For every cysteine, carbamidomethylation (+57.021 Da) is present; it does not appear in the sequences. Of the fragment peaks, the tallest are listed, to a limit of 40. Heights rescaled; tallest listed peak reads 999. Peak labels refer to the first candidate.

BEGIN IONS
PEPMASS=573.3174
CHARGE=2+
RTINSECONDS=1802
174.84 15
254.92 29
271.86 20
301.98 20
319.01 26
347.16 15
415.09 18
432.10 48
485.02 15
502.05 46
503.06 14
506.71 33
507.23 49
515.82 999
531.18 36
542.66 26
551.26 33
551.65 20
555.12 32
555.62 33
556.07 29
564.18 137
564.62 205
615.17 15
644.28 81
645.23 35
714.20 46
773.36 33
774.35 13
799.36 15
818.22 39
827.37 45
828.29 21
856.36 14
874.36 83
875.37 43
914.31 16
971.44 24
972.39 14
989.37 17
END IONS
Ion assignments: 319.01 [y3]; 432.10 [y4]; 531.18 [y5]; 644.28 [y6]; 773.36 [y7]; 874.36 [y8]; 515.82 [y9++]; 502.05 [b4]; 615.17 [b5]; 714.20 [b6]; 827.37 [b7]; 971.44 [b9]; 856.36 [y8-H2O]; 506.71 [y9-H2O++]; 254.92 [b2-NH3]; 485.02 [b4-NH3]; 564.18 [prec-H2O++]; 503.06 [b4 M+1]; 645.23 [y6 M+1]; 774.35 [y7 M+1]; 828.29 [b7 M+1]; 875.37 [y8 M+1]; 972.39 [b9 M+1]
Best match: DRTELVLSGR
Confidence in the match: firm
Modified residues: none
Molecular formula: C47H84N16O17
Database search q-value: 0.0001
Order not shown by the fragments: S8-G9

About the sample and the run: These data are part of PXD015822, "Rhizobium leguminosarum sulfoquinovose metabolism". Species sampled: Rhizobium cf. leguminosarum. Sample conditions: material: whole cell lysate; treatment: sulfoquinovose. The peptides result from digestion with trypsin. Data were collected with CID fragmentation on LTQ Orbitrap Elite. Fragments were measured at unit resolution, so match them within 0.5 m/z.